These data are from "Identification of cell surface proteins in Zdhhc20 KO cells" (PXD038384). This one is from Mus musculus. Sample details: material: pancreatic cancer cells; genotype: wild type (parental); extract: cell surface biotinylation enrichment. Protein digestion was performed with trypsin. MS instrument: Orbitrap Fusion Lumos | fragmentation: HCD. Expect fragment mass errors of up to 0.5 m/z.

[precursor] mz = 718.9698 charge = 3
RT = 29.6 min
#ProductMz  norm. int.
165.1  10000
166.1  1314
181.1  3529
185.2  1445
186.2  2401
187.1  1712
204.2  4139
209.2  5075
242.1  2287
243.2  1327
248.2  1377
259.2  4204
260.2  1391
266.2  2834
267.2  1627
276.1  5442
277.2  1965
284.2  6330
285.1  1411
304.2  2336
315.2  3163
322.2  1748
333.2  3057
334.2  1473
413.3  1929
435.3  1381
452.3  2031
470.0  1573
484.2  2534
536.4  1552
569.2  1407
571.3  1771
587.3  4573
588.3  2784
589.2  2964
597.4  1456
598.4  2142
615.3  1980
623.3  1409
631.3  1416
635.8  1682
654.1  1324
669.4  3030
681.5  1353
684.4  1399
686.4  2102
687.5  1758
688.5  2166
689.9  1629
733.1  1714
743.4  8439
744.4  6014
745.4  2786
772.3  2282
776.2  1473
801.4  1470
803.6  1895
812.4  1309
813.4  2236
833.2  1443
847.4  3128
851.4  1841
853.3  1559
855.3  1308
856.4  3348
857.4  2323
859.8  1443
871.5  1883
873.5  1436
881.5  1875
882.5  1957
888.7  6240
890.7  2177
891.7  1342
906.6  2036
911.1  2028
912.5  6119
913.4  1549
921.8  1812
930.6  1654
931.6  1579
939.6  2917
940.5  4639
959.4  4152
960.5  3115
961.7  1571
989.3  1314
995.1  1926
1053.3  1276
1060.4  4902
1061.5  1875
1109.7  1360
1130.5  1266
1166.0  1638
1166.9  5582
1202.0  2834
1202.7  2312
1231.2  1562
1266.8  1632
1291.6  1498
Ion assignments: a2 = 248.2 | b2 = 276.1 | y2 = 284.2 | b3-H2O = 315.2 | b3 = 333.2 | y3 = 413.3 | y4 = 484.2 | y5-H2O = 569.2 | y5 = 587.3 | y6 = 686.4 | y7 = 743.4 | y8 = 856.4 | y8 13C = 857.4 | y18^2+ = 940.5 | y9 = 959.4 | y9 13C = 960.5 | y10 = 1060.4 | y10 13C = 1061.5 | y12 = 1291.6
Interpretation: FQGPTCETCQTCLGVCAEHK
Certainty: 0.90
Competing matches: none
Elemental formula: C88H139N25O30S4
Error: -5.9 ppm
Intensity explained: 27%
Cleavages seen: 12 of 19
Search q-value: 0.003
Residues the ladder does not order: F1-Q2, P4-T8, C9-Q10, H19-K20